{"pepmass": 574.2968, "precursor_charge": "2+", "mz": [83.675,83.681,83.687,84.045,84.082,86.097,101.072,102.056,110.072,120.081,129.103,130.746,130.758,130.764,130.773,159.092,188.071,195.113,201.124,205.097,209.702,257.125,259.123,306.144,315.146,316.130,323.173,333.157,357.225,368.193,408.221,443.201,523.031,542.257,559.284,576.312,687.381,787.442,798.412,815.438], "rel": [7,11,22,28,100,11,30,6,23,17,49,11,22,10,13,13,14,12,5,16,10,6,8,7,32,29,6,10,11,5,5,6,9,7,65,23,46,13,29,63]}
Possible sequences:
  RSISDKQQW (0.99)
Mods: none
Calculated monoisotopic mass: 1146.5782 Da
Explained intensity: 64%
Cleavages seen: 5 of 8
Taxon: Homo sapiens
Neutral mass: 1146.579 Da
Residues whose order the peaks leave open: R1-I3, S4-D5
Fragment annotation: 84.045 (Imm-Q-17) | 84.082 (Imm-K-17) | 86.097 (Imm-L/I) | 101.072 (Imm-Q) | 159.092 (Imm-W) | 205.097 (y1) | 315.146 (y2-18) | 316.130 (y2-17) | 333.157 (y2) | 357.225 (b3) | 408.221 (b7^2) | 443.201 (y3-18) | 542.257 (b5-17) | 559.284 (b5) | 687.381 (b6) | 787.442 (a7) | 798.412 (b7-17) | 815.438 (b7)

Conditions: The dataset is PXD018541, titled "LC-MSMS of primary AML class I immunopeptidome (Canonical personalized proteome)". The sample comes from Homo sapiens. The study sought tumor-specific antigens for an anti-leukemia vaccine by deep profiling of MHC class I-presented peptides from primary acute myeloid leukemia samples of 19 patients. Immunopeptidomes were searched against personalized canonical proteomes derived from each patient's RNA sequencing. One patient sample was expanded as a xenograft tumor in immunodeficient mice. The sample: material: leukemic blasts; clinical group: acute myeloid leukemia; extract: MHC class I peptides. Peptides analyzed as is, no protease digest. These spectra were measured on Q Exactive HF.